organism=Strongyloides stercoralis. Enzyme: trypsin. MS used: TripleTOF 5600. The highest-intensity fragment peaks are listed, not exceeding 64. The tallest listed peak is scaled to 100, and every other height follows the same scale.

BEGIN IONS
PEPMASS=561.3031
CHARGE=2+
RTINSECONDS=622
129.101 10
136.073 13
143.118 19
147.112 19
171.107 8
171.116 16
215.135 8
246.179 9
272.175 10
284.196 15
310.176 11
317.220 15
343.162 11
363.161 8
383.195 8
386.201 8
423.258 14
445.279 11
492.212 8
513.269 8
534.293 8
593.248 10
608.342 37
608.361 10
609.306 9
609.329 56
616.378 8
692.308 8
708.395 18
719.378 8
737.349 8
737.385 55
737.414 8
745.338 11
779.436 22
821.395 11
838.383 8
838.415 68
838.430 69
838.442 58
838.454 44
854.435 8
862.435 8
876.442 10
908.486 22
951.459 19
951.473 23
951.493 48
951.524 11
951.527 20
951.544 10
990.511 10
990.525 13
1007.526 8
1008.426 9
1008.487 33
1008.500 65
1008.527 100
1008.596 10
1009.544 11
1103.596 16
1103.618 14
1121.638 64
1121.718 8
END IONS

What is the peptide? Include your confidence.
  LGGDAVGELYK, probability 99%

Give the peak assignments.
1008.500: y10, 609.329: y5, 951.473: y9, 779.436: y7, 143.118: a2, 147.112: y1, 708.395: y6, 423.258: y3, 136.073: imm Y, 310.176: y2, 343.162: b4, 129.101: y1-H2O, 876.442: y8-H2O, 534.293: y4-H2O, 513.269: b6